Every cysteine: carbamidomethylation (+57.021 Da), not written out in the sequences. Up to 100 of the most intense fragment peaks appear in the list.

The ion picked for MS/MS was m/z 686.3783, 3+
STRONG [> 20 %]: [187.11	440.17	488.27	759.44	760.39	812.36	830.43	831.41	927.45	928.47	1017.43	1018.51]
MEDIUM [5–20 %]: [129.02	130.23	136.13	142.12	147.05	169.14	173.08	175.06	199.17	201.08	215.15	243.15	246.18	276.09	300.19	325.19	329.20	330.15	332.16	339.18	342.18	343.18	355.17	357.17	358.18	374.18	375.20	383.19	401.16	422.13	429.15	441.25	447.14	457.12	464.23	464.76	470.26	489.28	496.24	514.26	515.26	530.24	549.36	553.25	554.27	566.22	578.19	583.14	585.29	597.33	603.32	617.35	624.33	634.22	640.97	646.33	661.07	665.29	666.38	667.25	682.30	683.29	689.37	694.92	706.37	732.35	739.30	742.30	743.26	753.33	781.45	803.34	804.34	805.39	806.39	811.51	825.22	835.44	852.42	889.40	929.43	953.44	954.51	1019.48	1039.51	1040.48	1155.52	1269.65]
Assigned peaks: 147.05 -> y1, 187.11 -> a2, 215.15 -> b2, 246.18 -> y2, 330.15 -> b3, 357.17 -> y3-18, 375.20 -> y3, 383.19 -> b4-18, 401.16 -> b4, 464.23 -> y9^2+, 470.26 -> y4-18, 488.27 -> y4, 489.28 -> y4 13C, 496.24 -> b5-18, 514.26 -> b5, 566.22 -> b10^2+, 578.19 -> y11^2+, 585.29 -> y5-18, 603.32 -> y5, 759.44 -> y7, 760.39 -> y7 13C, 830.43 -> y8, 927.45 -> y9, 928.47 -> y9 13C, 1017.43 -> b9, 1040.48 -> y10, 1155.52 -> y11
Candidate sequences:
* TIDALM[+15.9949]KLDLPAGVDIEVK 99%
Elemental formula: C91H157N21O30S
Calculated mass: 2056.1126 Da
Precursor mass error: +0.2 ppm
Intensity explained: 41%
Backbone bonds with an ion: 14 of 18
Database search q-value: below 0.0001
Source protein: Small ribosomal subunit protein uS10 (rpsJ, Q118Z1)
Protein's organism: Trichodesmium erythraeum
Residues the ladder does not order: T1-I2, M6-L8, G13-V14

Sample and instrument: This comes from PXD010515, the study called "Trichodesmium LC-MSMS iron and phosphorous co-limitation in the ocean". Sample species: Trichodesmium erythraeum IMS101. Sample details: strain: IMS101. Protein cleavage by trypsin. Instrument | Orbitrap Fusion. Low-resolution MS/MS; allow 0.5 m/z on fragment masses.